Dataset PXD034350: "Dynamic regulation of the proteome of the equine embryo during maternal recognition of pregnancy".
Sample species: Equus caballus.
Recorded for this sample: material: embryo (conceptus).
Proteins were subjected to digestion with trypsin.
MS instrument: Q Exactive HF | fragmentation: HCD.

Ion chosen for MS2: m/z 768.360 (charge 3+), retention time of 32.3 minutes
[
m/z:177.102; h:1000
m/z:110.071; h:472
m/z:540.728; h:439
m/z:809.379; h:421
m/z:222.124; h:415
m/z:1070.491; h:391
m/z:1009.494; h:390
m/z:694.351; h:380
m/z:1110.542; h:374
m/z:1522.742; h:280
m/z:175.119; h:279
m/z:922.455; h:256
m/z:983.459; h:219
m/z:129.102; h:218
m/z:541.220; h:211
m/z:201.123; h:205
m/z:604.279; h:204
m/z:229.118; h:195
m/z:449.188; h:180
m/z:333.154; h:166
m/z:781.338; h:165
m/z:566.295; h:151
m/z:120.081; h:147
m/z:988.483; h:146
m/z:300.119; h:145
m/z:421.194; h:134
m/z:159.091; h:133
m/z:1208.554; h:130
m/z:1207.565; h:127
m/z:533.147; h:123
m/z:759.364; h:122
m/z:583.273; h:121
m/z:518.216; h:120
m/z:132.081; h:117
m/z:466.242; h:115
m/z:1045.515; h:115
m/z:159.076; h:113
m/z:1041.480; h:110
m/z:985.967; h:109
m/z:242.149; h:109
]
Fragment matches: 110.071 [Imm-H] | 120.081 [Imm-F] | 175.119 [y(1)] | 177.102 [a(1)] | 201.123 [int SL] | 229.118 [int DI] | 300.119 [int PSD] | 333.154 [b(2)] | 449.188 [int SSHH] | 540.728 [b(9)^2+] | 566.295 [y(4)] | 694.351 [y(5)] | 781.338 [b(6)] | 809.379 [y(6)] | 922.455 [y(7)] | 985.967 [y(17)^2+] | 1009.494 [y(8)] | 1041.480 [y(18)-17^2+] | 1110.542 [y(9)] | 1522.742 [y(13)]
Potential peptides:
  (+57.02)-FQSSHHPSDITSLDQYVER 70%